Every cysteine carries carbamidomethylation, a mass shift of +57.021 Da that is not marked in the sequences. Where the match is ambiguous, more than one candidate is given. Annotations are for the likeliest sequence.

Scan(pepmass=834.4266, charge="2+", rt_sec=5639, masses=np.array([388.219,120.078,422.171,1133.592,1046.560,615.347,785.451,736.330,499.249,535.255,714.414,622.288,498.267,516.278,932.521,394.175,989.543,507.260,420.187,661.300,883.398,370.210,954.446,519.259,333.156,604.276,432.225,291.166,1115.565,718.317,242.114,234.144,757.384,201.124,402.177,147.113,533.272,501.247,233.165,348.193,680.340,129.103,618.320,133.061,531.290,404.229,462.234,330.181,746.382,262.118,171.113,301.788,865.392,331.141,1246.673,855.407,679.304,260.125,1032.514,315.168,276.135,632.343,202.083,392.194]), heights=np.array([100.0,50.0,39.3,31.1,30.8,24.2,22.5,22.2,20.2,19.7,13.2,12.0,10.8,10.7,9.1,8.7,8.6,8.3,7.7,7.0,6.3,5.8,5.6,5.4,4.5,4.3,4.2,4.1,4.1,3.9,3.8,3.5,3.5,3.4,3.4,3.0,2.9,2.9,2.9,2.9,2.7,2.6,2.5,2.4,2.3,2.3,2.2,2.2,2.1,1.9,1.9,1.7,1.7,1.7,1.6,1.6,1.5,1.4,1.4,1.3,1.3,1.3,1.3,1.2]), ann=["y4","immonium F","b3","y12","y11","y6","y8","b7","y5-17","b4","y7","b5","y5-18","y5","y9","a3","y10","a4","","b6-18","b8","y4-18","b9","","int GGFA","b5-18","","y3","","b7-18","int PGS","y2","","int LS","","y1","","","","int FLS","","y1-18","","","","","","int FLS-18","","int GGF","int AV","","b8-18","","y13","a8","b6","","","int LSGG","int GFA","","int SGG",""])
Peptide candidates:
* [Gln->pyro-Glu]-QYFLSGGFAVVQPGSK: confident, 99%
Calculated monoisotopic mass: 1666.8355 Da
Share of listed intensity explained: 89%
Species: Sordaria macrospora
Neutral mass: 1666.839 Da

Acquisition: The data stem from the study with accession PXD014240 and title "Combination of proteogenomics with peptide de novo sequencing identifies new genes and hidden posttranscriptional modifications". The sample was obtained from Sordaria macrospora. Sample details: strain: R19027 (wild type); genotype: wild type; genome: PRJNA391581; material: mycelium; time: 7 days; medium: BMM liquid medium; method: trypsin digestion, pH 8. For digestion, trypsin was used.